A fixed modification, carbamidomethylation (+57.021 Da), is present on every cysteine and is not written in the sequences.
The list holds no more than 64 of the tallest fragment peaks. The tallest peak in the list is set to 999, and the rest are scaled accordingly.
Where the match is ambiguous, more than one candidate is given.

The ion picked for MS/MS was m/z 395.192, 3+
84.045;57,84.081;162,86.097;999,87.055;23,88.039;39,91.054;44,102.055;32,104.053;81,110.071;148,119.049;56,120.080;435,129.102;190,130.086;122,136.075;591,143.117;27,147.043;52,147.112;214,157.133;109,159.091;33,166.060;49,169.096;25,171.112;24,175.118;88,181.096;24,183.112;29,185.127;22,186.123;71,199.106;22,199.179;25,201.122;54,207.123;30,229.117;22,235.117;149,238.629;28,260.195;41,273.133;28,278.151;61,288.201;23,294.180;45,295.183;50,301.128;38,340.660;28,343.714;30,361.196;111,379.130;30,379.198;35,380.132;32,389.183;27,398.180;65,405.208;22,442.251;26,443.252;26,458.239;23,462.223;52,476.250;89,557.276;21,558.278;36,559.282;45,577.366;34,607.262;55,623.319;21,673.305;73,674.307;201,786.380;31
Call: YPHYFPTMK
How sure: 0.99
Not ruled out: nothing close
Explained intensity: 44%
Bond coverage: 7 of 8
Organism: Sparus aurata
Assignments:
136.075,immonium Y
120.080,immonium F
147.112,y1
129.102,y1-H2O
84.081,immonium K-NH3
110.071,immonium H
130.086,y1-NH3
476.250,y4
104.053,immonium M
398.180,b3
278.151,y2
462.223,y7(2+)
379.198,y3
786.380,y6
238.629,y4(2+)
389.183,prec-H2O(3+)
181.096,y3-H2O(2+)
458.239,y4-H2O
623.319,y5

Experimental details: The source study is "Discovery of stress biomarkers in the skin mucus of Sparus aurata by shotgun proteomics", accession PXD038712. Source organism: Sparus aurata. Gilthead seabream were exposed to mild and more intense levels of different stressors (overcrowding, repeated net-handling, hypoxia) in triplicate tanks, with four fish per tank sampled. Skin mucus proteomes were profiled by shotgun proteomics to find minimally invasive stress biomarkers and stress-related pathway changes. The sample: material: skin mucus; treatment: hypoxia. The protease here was trypsin. Instrument of acquisition: Q Exactive.